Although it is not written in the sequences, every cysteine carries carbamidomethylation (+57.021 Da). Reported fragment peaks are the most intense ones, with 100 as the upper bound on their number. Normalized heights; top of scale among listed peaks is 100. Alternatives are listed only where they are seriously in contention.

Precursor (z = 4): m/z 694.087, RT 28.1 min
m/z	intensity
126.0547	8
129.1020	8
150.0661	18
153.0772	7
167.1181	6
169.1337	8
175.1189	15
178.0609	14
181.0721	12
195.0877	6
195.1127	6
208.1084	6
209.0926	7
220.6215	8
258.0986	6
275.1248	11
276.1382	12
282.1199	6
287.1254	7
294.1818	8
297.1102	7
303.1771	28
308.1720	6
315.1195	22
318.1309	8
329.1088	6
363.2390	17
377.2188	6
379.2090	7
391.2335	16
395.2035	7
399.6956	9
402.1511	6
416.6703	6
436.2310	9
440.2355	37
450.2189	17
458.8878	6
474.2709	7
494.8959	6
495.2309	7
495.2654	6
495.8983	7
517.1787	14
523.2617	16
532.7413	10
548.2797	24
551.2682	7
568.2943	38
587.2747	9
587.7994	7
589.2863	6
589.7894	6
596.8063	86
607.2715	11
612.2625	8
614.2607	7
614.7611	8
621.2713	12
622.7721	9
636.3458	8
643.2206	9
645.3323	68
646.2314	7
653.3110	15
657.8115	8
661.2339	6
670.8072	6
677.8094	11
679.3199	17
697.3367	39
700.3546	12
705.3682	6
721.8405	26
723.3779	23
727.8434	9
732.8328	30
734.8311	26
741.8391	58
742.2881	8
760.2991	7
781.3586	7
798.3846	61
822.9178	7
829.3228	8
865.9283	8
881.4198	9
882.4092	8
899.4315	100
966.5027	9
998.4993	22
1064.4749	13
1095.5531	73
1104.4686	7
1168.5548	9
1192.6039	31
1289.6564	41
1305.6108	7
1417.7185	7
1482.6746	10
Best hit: (ac)-HHSDGSVSLSGHLQPPPVTTEQHGAR (prob. 0.90)
Chemical formula: C117H181N39O40; Explained intensity: 57%; Backbone bonds with an ion: 12 of 25; Species: Homo sapiens; Observed mass: 2772.319 Da; Order not shown by the fragments: H1-L13, G24-A25
Peak assignments: {"b2-H2O^2": 150.0661, "internal PP-CO": 167.1181, "y1": 175.1189, "internal GH": 195.0877, "internal PP": 195.1127, "y4^2": 220.6215, "y5-NH3^2": 276.1382, "internal SGH": 282.1199, "internal PPV": 294.1818, "y3": 303.1771, "internal GHL": 308.1720, "internal HLQ": 379.2090, "internal PPPV": 391.2335, "internal LSGH": 395.2035, "y7^2": 399.6956, "internal GHLQ": 436.2310, "y4": 440.2355, "y8^2": 450.2189, "y10^2": 548.2797, "y5-NH3": 551.2682, "y5": 568.2943, "y11-H2O^2": 587.7994, "y11^2": 596.8063, "y12^2": 645.3323, "y6-H2O": 679.3199, "y6": 697.3367, "y13-H2O^2": 700.3546, "y7-NH3": 781.3586, "y7": 798.3846, "y8-H2O": 881.4198, "y8-NH3": 882.4092, "y8": 899.4315, "y9": 998.4993, "y10": 1095.5531, "y11": 1192.6039, "y12": 1289.6564, "y13": 1417.7185}

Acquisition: The biological material was derived from Homo sapiens. Recorded for this sample: clinical group: histologically normal; time: adult; material: natural killer cells; extract: basic reversed-phase peptide fractionation; method: basic reversed-phase fractionation, LTQ Orbitrap Elite; fraction: 13. The proteins were cleaved with trypsin. MS2 fragmentation method: HCD.